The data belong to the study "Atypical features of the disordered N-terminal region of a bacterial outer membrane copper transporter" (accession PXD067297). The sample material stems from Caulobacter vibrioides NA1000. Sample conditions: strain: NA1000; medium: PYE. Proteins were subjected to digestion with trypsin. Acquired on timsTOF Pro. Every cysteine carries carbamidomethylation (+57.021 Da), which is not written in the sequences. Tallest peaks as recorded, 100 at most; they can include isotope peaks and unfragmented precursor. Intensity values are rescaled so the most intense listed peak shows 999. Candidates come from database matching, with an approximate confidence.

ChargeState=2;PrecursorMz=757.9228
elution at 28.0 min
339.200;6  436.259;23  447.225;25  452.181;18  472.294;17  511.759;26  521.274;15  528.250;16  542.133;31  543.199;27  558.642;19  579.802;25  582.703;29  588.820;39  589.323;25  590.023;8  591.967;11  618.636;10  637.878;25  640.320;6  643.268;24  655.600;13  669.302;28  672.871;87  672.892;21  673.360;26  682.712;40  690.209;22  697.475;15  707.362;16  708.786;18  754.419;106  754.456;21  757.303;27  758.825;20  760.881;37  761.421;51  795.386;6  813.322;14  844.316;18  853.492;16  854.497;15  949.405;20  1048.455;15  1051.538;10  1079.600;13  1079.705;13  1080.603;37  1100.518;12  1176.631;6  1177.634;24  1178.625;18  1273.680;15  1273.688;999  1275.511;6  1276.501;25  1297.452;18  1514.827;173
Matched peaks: 472.294 is y4, 754.419 is y7, 853.492 is y8, 1079.600 is y10, 1176.631 is y11, 588.820 is y11++, 1273.688 is y12, 672.871 is y13++, 339.200 is b4, 436.259 is b5, 761.421 is b8, 589.323 is y11++ 13C, 854.497 is y8 13C
Top candidate: AVAPPPEVPANPSIR [0.99]
Mods: none; Precursor mass error: +3.8 ppm; Backbone bonds with an ion: 7 of 14; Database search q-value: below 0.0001; Protein's organism: Caulobacter vibrioides; Measured neutral mass: 1513.831 Da; Residues the ladder does not order: A1-V2, P6-E7, P9-N11, P12-R15